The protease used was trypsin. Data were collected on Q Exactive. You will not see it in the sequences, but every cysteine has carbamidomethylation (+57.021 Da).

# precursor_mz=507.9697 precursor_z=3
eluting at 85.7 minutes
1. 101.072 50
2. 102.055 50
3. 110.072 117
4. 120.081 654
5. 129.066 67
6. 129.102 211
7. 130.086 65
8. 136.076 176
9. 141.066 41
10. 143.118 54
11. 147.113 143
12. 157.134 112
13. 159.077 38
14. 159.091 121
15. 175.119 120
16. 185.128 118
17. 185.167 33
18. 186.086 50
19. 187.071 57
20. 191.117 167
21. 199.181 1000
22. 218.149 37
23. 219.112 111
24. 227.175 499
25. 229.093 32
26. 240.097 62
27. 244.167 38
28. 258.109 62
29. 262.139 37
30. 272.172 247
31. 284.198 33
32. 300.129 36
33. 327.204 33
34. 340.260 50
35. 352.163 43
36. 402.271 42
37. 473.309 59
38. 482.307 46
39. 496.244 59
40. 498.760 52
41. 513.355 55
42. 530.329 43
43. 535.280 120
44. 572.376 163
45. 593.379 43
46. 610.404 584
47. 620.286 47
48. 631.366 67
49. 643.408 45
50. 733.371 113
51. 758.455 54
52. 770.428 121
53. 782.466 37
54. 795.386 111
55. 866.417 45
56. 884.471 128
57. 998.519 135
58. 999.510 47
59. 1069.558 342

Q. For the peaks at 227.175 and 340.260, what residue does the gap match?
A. Gap: 113.085 | Match: leucine or isoleucine (L/I) | Residue mass: 113.084

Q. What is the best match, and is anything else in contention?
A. LIILANNCPPLRK
Probability: 0.99

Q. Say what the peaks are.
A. 147.113 y1; 513.355 y4; 610.404 y5; 770.428 y6; 884.471 y7; 998.519 y8; 1069.558 y9; 535.280 y9²⁺; 227.175 b2; 340.260 b3; 129.102 y1-H2O; 130.086 y1-NH3; 593.379 y5-NH3; 199.181 a2; 157.134 int LA-CO; 185.128 int LA; 186.086 int AN; 229.093 int NN; 300.129 int ANN